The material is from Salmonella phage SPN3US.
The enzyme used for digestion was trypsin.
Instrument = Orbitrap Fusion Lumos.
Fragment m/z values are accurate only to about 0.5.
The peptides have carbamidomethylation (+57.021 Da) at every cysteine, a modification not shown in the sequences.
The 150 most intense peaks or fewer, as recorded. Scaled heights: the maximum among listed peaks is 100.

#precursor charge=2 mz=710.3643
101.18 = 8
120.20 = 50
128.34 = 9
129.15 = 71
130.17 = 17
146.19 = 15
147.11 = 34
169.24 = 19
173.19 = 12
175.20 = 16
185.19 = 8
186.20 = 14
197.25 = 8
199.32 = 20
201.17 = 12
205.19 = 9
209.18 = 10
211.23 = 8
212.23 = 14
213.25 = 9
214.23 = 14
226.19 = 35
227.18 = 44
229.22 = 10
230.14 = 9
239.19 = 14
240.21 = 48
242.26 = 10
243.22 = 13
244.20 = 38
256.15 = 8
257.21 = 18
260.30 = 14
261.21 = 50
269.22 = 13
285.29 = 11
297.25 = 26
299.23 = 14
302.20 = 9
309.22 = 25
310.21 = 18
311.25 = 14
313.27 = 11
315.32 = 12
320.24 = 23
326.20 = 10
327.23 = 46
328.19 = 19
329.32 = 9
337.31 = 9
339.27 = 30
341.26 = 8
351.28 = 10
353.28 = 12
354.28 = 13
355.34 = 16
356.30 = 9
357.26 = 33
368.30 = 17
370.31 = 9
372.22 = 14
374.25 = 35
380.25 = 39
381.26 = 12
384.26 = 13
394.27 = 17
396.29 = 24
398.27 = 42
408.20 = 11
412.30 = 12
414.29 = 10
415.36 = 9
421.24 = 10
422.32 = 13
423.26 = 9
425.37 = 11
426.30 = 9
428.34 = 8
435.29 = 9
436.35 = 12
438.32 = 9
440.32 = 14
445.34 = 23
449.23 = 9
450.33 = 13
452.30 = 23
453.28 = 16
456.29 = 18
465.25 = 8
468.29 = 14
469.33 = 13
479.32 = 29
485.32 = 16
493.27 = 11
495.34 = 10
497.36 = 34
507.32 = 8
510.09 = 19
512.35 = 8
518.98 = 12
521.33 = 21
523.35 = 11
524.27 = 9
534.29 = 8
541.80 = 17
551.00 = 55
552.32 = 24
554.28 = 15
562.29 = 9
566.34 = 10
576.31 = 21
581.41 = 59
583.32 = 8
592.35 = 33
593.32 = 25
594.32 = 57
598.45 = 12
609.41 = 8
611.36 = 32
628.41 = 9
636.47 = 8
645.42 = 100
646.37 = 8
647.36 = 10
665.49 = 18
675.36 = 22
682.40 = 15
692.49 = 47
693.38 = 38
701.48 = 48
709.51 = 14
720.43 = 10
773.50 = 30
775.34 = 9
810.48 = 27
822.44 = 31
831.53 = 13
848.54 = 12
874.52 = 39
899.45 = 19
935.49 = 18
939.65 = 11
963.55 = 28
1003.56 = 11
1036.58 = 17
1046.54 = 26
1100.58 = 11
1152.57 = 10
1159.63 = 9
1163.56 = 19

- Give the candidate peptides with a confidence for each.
  QQSLDQQFANLK - very strong, 99%

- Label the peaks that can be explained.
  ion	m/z
a1+	101.18
imm. F	120.20
y1-H2O+	129.15
y1+	147.11
a2+	229.22
b2-H2O+	239.19
b2+	257.21
y2+	260.30
b3-H2O+	326.20
b3-NH3+	327.23
y3+	374.25
y4-NH3+	428.34
y4+	445.34
b5-H2O+	554.28
y5+	592.35
parent-H2O++	701.48
y6+	720.43
y7+	848.54
y8+	963.55
b9+	1046.54
y10+	1163.56

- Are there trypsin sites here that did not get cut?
  No.